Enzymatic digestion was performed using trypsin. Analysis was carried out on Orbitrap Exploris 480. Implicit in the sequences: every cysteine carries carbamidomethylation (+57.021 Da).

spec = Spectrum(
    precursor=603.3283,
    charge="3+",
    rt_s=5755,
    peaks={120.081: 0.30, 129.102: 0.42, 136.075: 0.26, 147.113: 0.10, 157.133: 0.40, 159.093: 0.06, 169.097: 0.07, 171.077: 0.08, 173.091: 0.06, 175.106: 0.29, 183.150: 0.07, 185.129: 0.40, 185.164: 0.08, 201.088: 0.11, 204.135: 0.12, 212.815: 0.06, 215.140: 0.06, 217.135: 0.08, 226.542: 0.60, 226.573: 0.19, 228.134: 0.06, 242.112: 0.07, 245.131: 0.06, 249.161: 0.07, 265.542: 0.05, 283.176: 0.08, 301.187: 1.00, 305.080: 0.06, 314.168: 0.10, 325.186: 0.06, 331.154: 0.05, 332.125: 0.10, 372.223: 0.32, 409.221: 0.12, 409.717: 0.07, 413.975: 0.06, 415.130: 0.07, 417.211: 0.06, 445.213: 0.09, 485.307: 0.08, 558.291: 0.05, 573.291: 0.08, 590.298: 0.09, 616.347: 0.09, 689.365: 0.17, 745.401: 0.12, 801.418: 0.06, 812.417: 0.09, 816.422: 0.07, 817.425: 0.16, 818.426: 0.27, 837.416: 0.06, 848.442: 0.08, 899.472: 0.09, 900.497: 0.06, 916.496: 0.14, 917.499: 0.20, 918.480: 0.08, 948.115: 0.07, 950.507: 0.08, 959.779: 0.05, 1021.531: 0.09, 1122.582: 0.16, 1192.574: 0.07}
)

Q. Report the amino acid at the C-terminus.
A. That is lysine (K).

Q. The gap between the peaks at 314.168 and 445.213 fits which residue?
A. It works out to 131.045, which fits methionine (M) (residue mass 131.040).

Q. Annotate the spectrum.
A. 147.11 y(1), 204.14 y(2), 301.19 y(3), 372.22 y(4), 485.31 y(5), 616.35 y(6), 745.40 y(7), 1021.53 y(9), 1122.58 y(10), 812.42 y(14)++, 185.13 b(2), 314.17 b(3), 445.21 b(4), 558.29 b(5), 950.51 b(8), 129.10 y(1)-H2O, 283.18 y(3)-H2O, 157.13 a(2), 332.13 int(AEM), 136.08 immonium Y

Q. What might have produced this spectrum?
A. IAEMIKTYLEMIAPGK
Chance of being right: 0.99

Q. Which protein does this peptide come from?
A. ABC-type dipeptide transport system, periplasmic component (Ferpe_2007, H9UEW1), residues 456 to 471.

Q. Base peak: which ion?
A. That peak, m/z 301.187, is y(3): the last 3 residues (PGK), charge 1+.